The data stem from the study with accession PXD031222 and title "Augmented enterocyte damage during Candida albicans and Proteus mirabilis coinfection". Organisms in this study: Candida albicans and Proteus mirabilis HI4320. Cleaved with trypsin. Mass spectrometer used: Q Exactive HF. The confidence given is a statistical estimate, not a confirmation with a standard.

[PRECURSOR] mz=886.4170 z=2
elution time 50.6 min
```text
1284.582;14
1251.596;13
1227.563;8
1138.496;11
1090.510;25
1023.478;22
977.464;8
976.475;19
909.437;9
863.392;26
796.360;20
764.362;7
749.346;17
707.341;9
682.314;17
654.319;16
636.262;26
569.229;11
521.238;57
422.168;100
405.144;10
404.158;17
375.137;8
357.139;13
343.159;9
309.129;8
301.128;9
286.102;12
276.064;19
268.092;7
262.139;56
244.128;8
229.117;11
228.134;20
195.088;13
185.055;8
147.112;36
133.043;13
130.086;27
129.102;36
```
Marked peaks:
| m/z | ion |
|---|---|
| 147.11 | y1+ +K |
| 262.14 | y2+ +D |
| 422.17 | y3+ +C[Carbamidomethyl] |
| 521.24 | y4+ +V |
| 636.26 | y5+ +D |
| 749.35 | y6+ +L |
| 863.39 | y7+ +N |
| 976.48 | y8+ +L |
| 1090.51 | y9+ +N |
| 1227.56 | y10+ +H |
| 1284.58 | y11+ +G |
| 229.12 | b2+ +IN[Deamidated] |
| 682.31 | b7+ |
| 796.36 | b8+ +N |
| 909.44 | b9+ +L |
| 1023.48 | b10+ +N |
| 1251.60 | b12+ +LD |
| 129.10 | y1-H2O+ |
| 130.09 | y1-NH3+ |
| 244.13 | y2-H2O+ |
| 404.16 | y3-H2O+ |
| 405.14 | y3-NH3+ |
| 654.32 | a7+ |
| 195.09 | int. GH |
| 228.13 | int. NL |
| 276.06 | int. C[Carbamidomethyl]D |
| 309.13 | int. GHN |
| 343.16 | int. NLD |
| 133.04 | immonium C(cam) |
Top hit: IN[Deamidated]STAGHNLNLDVC[Carbamidomethyl]DK
Confidence in the match: fairly high, 90%
Modifications: deamidation on N2 and carbamidomethylation on C14; Precursor error: -0.7 ppm; Intensity explained: 87%; Bonds covered: 12 of 15; Stretches of unproven order: I1-N2, S3-A5